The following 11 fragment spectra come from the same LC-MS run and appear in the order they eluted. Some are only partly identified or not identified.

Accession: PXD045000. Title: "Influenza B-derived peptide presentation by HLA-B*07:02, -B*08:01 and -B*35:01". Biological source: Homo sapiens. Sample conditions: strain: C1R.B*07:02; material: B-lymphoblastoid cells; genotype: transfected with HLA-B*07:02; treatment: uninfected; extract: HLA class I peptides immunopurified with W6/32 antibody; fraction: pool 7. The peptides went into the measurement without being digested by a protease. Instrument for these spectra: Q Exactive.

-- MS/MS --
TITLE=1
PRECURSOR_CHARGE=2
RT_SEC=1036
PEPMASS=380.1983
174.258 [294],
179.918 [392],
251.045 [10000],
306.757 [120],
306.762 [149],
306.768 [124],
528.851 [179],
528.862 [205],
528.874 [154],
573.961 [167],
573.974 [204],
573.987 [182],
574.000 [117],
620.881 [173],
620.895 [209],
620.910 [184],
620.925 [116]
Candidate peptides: unassigned

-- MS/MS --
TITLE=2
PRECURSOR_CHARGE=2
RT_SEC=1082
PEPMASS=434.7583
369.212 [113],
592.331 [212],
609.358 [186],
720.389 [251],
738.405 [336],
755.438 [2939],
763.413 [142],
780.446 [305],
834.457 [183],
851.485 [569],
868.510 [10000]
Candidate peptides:
#1 APRRGAQL: probable
Explained peaks: {"precursor": 868.510, "y7-NH3": 780.446, "b7-NH3": 720.389, "b6-NH3": 592.331, "b6": 609.358, "b7++": 369.212}

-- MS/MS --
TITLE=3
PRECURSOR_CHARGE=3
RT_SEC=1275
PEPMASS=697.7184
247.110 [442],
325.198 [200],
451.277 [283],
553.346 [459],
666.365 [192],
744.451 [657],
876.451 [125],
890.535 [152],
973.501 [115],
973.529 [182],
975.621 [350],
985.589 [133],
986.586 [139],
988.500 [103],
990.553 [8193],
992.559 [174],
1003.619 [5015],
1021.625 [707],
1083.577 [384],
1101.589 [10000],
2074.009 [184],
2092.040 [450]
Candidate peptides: not identified

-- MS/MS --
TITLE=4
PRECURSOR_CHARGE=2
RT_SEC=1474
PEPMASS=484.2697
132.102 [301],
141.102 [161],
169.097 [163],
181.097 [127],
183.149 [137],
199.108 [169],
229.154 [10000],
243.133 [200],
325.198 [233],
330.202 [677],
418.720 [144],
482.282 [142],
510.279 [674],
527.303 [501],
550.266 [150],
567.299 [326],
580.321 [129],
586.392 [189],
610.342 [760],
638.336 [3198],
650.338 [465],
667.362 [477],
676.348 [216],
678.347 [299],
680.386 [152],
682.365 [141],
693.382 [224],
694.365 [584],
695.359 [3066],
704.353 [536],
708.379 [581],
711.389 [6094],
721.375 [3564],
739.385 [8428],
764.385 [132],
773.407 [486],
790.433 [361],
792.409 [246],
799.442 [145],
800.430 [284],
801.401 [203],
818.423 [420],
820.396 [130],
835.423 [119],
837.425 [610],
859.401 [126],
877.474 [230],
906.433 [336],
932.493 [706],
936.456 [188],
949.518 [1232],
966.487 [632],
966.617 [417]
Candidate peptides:
#1 APRGGAQTPL: probable
Explained peaks: {"y2": 229.154, "b8": 739.385, "a8": 711.389, "b8-H2O": 721.375, "b7": 638.336, "a7": 610.342, "y3": 330.202, "b6": 510.279, "b9-H2O": 818.423, "int. PRGGAQ": 567.299, "y1": 132.102, "b3": 325.198, "int. TP": 199.108, "b2": 169.097, "a2": 141.102, "y8": 799.442, "b9++": 418.720, "a6": 482.282, "int. TP-H2O": 181.097}

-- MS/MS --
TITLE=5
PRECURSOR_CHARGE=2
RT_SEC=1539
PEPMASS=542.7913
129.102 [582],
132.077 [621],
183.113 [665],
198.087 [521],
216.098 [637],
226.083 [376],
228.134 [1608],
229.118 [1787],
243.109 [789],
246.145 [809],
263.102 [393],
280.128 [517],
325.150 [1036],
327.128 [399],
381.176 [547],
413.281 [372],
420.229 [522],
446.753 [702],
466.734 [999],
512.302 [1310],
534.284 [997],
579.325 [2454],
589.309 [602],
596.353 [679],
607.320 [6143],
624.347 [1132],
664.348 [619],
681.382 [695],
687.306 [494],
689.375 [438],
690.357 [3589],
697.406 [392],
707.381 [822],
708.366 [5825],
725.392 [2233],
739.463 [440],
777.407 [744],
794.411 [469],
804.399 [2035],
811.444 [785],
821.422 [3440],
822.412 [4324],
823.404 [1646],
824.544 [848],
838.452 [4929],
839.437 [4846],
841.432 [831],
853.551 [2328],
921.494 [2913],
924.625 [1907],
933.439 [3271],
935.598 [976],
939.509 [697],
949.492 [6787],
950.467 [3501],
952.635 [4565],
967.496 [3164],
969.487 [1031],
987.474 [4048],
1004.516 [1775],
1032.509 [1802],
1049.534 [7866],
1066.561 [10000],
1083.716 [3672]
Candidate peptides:
#1 QPREITNQV: probable
Explained peaks: {"b8-H2O": 949.492, "b5-NH3": 607.320, "b6-NH3": 708.366, "b7": 839.437, "b7-NH3": 822.412, "b8-NH3": 950.467, "b7-H2O": 821.422, "b8": 967.496, "b6": 725.392, "y2-NH3": 229.118, "y2-H2O": 228.134, "b5": 624.347, "b6-H2O": 707.381, "y2": 246.145, "a7": 811.444, "a5": 596.353}

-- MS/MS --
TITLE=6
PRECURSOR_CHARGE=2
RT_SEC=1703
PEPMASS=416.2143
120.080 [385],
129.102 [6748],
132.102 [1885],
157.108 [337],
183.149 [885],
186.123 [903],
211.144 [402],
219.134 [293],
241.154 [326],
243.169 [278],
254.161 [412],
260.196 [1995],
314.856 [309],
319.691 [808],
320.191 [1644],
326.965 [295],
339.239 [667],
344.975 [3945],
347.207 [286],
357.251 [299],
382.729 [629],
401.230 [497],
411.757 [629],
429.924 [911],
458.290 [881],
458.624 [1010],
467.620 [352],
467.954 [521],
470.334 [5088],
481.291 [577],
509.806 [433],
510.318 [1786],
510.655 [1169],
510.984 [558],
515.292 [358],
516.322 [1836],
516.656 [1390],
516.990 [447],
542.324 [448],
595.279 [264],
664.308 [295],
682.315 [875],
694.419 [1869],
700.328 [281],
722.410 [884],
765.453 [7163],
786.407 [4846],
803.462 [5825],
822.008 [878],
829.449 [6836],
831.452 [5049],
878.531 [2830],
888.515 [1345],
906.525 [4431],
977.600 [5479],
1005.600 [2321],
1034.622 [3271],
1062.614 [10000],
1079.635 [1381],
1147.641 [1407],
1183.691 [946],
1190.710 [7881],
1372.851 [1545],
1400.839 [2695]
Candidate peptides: none found

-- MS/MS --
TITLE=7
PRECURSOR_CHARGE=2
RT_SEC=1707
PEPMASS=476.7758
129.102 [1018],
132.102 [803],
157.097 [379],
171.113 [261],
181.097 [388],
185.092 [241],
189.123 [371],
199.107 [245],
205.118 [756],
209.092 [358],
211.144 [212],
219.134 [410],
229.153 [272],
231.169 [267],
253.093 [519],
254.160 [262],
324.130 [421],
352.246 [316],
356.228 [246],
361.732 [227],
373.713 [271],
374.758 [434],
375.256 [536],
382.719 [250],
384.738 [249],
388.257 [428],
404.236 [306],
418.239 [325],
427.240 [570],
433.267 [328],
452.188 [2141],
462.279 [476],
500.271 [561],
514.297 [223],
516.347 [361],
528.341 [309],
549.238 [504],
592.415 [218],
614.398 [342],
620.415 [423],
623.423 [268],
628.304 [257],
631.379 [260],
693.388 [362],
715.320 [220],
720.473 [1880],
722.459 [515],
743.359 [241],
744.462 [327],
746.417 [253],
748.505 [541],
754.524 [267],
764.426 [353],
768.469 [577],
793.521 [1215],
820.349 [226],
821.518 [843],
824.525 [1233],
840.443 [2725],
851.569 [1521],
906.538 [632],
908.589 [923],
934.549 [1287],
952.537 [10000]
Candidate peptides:
#1 (pyro)-QPLDKKAAV: probable
Explained peaks: {"y4": 388.257, "a2": 181.097, "y2": 189.123, "b6": 693.388, "y5": 516.347, "b2": 209.092, "b7": 764.426, "y7": 744.462, "b8++": 418.239, "b7-H2O++": 373.713, "y2-H2O": 171.113, "y6": 631.379, "b7-H2O": 746.417, "b7++": 382.719}

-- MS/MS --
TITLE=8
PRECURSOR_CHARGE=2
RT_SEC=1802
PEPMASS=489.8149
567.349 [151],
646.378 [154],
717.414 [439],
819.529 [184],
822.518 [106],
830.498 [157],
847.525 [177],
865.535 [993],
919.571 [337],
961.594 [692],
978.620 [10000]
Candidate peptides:
#1 RVRPPGALL: probable
Explained peaks: {"precursor": 978.620, "b7-NH3": 717.414, "a8": 819.529, "b8": 847.525, "b8-NH3": 830.498, "b6-NH3": 646.378, "y6": 567.349, "y8": 822.518}

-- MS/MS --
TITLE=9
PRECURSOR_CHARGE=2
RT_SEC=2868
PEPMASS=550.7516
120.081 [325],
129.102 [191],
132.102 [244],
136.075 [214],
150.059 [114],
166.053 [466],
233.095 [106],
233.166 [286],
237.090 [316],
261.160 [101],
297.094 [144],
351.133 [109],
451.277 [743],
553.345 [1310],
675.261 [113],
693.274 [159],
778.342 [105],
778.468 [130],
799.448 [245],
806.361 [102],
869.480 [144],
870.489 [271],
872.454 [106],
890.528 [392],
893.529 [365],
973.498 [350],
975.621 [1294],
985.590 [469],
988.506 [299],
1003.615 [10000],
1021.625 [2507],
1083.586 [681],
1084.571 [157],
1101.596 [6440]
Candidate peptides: no peptide assigned

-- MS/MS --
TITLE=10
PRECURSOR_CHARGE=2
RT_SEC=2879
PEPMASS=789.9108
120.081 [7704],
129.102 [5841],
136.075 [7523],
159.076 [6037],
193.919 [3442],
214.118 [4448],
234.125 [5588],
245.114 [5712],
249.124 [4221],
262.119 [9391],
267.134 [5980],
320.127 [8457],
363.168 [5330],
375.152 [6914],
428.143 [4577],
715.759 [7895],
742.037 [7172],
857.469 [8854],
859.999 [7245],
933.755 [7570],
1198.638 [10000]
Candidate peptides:
#1 ASTDLKQLNQVNFT: probable
Explained peaks: {"b11": 1198.638, "b8": 857.469, "imm(F)": 120.081, "b4": 375.152, "b2": 159.076, "y2": 267.134, "y3-H2O": 363.168, "y2-H2O": 249.124}

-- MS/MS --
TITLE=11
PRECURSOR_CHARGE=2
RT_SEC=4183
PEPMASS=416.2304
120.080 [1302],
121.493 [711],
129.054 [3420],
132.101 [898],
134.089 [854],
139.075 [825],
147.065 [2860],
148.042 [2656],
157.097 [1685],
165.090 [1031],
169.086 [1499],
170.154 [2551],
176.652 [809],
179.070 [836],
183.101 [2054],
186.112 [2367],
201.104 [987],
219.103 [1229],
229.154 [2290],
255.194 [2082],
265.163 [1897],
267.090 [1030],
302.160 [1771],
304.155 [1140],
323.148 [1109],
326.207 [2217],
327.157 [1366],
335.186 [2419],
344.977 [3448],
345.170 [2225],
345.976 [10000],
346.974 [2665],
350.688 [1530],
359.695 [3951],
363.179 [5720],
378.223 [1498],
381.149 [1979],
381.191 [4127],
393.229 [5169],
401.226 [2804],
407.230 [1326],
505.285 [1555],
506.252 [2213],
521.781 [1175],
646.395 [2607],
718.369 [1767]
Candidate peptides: no confident match